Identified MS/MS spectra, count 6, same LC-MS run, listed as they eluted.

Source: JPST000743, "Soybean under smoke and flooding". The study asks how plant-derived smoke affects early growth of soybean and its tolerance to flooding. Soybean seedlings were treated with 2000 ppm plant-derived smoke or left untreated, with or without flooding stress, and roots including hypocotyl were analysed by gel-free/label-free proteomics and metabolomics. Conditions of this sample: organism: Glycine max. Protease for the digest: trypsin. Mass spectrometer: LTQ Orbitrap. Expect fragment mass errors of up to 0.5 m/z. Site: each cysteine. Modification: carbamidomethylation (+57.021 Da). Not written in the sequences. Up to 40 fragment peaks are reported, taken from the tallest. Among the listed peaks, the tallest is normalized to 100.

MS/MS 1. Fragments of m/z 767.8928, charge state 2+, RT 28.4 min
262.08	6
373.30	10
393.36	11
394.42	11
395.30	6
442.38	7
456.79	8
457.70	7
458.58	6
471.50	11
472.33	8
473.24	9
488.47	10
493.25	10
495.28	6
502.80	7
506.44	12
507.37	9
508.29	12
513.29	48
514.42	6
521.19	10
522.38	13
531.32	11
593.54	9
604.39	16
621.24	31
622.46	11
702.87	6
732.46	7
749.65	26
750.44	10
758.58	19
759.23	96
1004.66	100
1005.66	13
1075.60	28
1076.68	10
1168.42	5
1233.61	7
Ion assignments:
| m/z | ion |
|---|---|
| 442.38 | b5-H2O |
| 502.80 | y10 2+ |
| 513.29 | b6-H2O |
| 514.42 | b6-H2O M+1 |
| 531.32 | b6 |
| 702.87 | y15 2+ |
| 759.23 | parent-H2O 2+ |
| 1004.66 | y10 |
| 1005.66 | y10 M+1 |
| 1075.60 | y11 |
| 1076.68 | y11 M+1 |
| 1168.42 | b13-H2O |
| 1233.61 | y13 |
Ranking:
1. MGLGTAPEATSAVTTK (fairly high)

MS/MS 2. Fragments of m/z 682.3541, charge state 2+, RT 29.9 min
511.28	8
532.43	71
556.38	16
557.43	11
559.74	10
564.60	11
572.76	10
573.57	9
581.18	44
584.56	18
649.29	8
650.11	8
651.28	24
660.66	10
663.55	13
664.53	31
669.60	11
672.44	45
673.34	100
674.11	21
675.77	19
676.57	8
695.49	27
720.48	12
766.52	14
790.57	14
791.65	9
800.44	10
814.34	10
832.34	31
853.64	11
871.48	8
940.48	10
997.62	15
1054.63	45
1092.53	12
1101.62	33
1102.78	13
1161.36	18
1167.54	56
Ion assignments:
| m/z | ion |
|---|---|
| 511.28 | b6 |
| 532.43 | y4 |
| 584.56 | y11 2+ |
| 669.60 | b8 |
| 673.34 | parent-H2O 2+ |
| 695.49 | y5 |
| 766.52 | y6 |
| 853.64 | y7 |
| 940.48 | y8 |
| 997.62 | y9 |
| 1054.63 | y10 |
| 1092.53 | b11 |
| 1167.54 | y11 |
Ranking:
1. PVLGGSSAYPYPR (high)

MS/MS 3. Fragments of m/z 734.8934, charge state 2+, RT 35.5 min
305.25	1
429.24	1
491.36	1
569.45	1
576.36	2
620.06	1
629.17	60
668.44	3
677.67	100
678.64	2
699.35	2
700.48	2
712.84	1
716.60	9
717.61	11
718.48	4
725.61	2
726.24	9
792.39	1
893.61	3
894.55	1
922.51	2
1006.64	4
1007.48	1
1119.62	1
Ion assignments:
| m/z | ion |
|---|---|
| 576.36 | b5 |
| 629.17 | y11 2+ |
| 668.44 | y12-H2O 2+ |
| 677.67 | y12 2+ |
| 726.24 | parent-H2O 2+ |
| 893.61 | y8 |
| 894.55 | y8 M+1 |
| 1006.64 | y9 |
| 1007.48 | y9 M+1 |
Ranking:
1. DPHLITPNALSYK (fairly high)

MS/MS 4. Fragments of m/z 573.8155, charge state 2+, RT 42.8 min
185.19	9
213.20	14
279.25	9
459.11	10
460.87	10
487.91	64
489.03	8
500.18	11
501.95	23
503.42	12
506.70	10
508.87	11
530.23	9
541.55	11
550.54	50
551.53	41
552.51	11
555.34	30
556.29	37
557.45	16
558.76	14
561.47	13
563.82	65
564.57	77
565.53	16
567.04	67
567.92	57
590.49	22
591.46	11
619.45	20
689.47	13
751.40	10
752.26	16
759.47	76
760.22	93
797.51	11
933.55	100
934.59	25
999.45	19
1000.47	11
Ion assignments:
| m/z | ion |
|---|---|
| 185.19 | a2 |
| 213.20 | b2 |
| 503.42 | y4 |
| 556.29 | b5 |
| 557.45 | b5 M+1 |
| 564.57 | parent-H2O 2+ |
| 590.49 | y5 |
| 591.46 | y5 M+1 |
| 689.47 | y6 |
| 933.55 | y8 |
| 934.59 | y8 M+1 |
| 999.45 | b9 |
| 1000.47 | b9 M+1 |
Ranking:
1. LVDEVSGWLK selected as M+1 (high)

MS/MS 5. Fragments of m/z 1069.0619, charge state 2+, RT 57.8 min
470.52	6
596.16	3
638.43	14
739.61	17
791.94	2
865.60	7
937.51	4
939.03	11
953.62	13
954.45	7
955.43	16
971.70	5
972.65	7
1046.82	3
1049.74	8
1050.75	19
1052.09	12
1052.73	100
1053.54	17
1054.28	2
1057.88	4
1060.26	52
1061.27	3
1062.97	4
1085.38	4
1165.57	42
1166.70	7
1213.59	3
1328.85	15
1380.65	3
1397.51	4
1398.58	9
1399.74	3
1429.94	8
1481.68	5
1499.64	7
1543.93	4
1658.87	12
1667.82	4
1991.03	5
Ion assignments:
| m/z | ion |
|---|---|
| 470.52 | y4 |
| 638.43 | y6 |
| 739.61 | y7 |
| 865.60 | y16 2+ |
| 937.51 | y9-H2O |
| 939.03 | y17 2+ |
| 955.43 | b8-NH3 or y9 |
| 972.65 | b8 |
| 1052.73 | y10 |
| 1053.54 | y10 M+1 |
| 1060.26 | parent-H2O 2+ |
| 1085.38 | b9 |
| 1165.57 | y11 |
| 1166.70 | y11 M+1 |
| 1328.85 | y12 |
| 1380.65 | b12-H2O |
| 1398.58 | b12 |
| 1399.74 | b12 M+1 |
| 1429.94 | y13 |
| 1481.68 | b13-H2O |
| 1499.64 | b13 |
| 1543.93 | y14 |
| 1658.87 | y15 |
| 1667.82 | b15 |
| 1991.03 | b18 |
Ranking:
1. IFFAN[Deamidated]NTYLPSETPAPLLK (fairly high)
2. IFFANN[Deamidated]TYLPSETPAPLLK (very low)
These differ only in where the modification sits.

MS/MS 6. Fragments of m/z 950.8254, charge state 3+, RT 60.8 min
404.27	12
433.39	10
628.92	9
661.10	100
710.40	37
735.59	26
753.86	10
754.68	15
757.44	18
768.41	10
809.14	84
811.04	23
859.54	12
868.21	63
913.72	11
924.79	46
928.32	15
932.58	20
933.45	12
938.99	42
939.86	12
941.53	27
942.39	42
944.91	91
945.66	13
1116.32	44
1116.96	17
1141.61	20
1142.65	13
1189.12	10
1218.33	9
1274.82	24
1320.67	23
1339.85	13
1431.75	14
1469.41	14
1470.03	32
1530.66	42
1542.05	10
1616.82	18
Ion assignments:
| m/z | ion |
|---|---|
| 404.27 | y3 |
| 661.10 | y12 2+ |
| 710.40 | y13 2+ |
| 753.86 | y14 2+ |
| 811.04 | y15 2+ |
| 868.21 | y16 2+ |
| 924.79 | y17 2+ |
| 932.58 | b8 |
| 933.45 | b8 M+1 |
| 944.91 | parent-H2O 3+ |
| 1116.96 | y21 2+ |
| 1141.61 | b22-H2O 2+ |
| 1274.82 | b24 2+ |
| 1320.67 | y12 |
| 1431.75 | b13 |
| 1530.66 | b14 |
Ranking:
1. FQTLEEAIALNNSVPQGLSSSIFTQR (fairly high)